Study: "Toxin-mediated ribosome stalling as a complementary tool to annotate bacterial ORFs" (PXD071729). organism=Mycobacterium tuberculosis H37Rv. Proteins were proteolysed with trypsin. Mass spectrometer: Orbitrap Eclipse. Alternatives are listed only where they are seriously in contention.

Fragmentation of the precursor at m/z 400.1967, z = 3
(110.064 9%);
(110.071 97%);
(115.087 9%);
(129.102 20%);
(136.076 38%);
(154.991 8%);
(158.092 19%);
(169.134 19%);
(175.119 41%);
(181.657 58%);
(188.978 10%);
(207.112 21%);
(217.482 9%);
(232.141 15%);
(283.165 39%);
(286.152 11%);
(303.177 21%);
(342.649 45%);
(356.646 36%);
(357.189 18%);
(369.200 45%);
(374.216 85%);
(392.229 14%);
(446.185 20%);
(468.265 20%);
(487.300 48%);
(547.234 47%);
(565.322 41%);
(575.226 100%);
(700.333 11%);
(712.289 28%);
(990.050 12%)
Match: RC(cam)EEHLAGAR, probability 99%
Mods: carbamidomethylation on C2
Precursor error: +0.8 ppm
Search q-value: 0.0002
Protein match: Exodeoxyribonuclease 7 small subunit (xseB, P9WF29)
Organism: Mycobacterium tuberculosis
Neutral mass: 1197.568 Da
Identified fragments:
y1 +R: 175.119
y3 +GA: 303.177
y4 +A: 374.216
y5 +L: 487.300
b3 +RC(cam)E: 446.185
b4 +E: 575.226
b5 +H: 712.289
b5++: 356.646
y1-NH3: 158.092
y3-NH3: 286.152
y4-NH3: 357.189
a4: 547.234
H immonium: 110.071